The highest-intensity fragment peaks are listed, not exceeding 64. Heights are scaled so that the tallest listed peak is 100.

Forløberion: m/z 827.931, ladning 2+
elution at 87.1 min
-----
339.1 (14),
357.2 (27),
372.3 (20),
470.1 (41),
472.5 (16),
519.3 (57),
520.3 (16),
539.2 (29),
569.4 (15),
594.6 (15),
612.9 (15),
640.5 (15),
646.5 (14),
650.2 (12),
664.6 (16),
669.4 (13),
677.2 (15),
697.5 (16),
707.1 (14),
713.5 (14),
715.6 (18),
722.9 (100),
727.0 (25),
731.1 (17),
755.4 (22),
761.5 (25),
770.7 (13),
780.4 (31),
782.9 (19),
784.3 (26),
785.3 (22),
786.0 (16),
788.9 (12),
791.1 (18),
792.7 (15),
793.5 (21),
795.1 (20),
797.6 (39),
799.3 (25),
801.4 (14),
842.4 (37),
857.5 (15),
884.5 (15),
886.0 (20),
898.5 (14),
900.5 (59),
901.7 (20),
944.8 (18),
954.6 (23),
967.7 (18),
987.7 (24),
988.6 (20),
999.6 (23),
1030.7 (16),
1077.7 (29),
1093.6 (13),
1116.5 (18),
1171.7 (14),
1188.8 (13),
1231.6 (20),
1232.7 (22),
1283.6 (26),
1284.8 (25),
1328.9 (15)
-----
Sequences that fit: {"FYIDESPK[Carbamyl]IFPQK": 0.85}
Modifications: carbamylation on K8
Molecular formula: C79H115N17O22
Calculated mass: 1653.8403 Da
Bond coverage: 5 of 12
Measured neutral mass: 1653.847 Da
Stretches of unproven order: F1-I3, E5-S6, P7-I9, P11-K13
Annotation: 372.3: y3+ | 519.3: y4+ | 520.3: y4+ isotope | 539.2: b4+ | 650.2: b5-H2O+ | 755.4: b6+ | 900.5: y7+ | 1116.5: y9+ | 1231.6: y10+ | 1283.6: b10+

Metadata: The study covers Triticum aestivum and [Pennisetum] glaucum subsp. monodii. Recorded for this sample: extract: total protein, SDS-PAGE pre-fractionated, in-gel tryptic digest. The peptides come from proteins digested with trypsin. Data were collected with CID fragmentation on LTQ Orbitrap Elite. MS2 resolution: low (0.5 m/z tolerance).